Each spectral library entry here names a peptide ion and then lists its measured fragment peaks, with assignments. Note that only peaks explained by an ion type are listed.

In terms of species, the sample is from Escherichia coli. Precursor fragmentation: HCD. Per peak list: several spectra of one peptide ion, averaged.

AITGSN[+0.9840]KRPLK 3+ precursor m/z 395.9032
84.081 270 (immonium K-NH3), 86.097 999 (immonium L/I),
112.087 30 (immonium R-NH3), 129.102 513 (y1-H2O),
130.086 106 (y1-NH3), 131.081 80 (int. TG-CO),
141.066 72 (int. TG-H2O), 147.113 162 (y1),
157.133 992 (a2), 159.076 265 (int. TG),
185.128 197 (b2), 246.108 41 (int. TGS),
312.714 31 (y5-NH3^2), 321.226 116 (y5^2),
357.249 49 (y3), 361.135 55 (int. TGSN[+0.9840]),
378.739 74 (y6^2), 413.251 43 (y7-H2O^2),
422.256 117 (y7^2), 441.761 58 (y8-H2O^2),
450.767 213 (y8^2), 492.285 155 (y9-H2O^2),
501.290 681 (y9^2), 513.351 77 (y4),
557.832 29 (y10^2), 641.445 147 (y5),
756.472 76 (y6), 843.504 58 (y7),
900.524 36 (y8)
How sure: 0.99

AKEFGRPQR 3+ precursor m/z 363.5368
102.056 81 (immonium E), 112.088 44 (immonium R-NH3),
120.081 90 (immonium F), 157.109 14 (y1-H2O),
158.093 35 (y1-NH3), 175.120 273 (y1),
183.113 36 (b2-NH3), 200.140 42 (b2),
200.620 17 (y3^2), 226.119 28 (int. PQ),
286.154 21 (y2-NH3), 307.181 55 (y5^2),
329.183 17 (b3), 339.859 47 (y8^3),
372.202 28 (y6-NH3^2), 380.715 398 (y6^2),
383.205 27 (y3-NH3), 400.232 179 (y3),
436.232 180 (y7-H2O^2), 445.237 999 (y7^2),
490.242 25 (int. EFGR), 500.284 24 (y8-H2O^2),
500.772 33 (y8-NH3^2), 509.285 190 (y8^2),
596.328 103 (y5-NH3), 743.397 32 (y6-NH3)
How sure: 0.99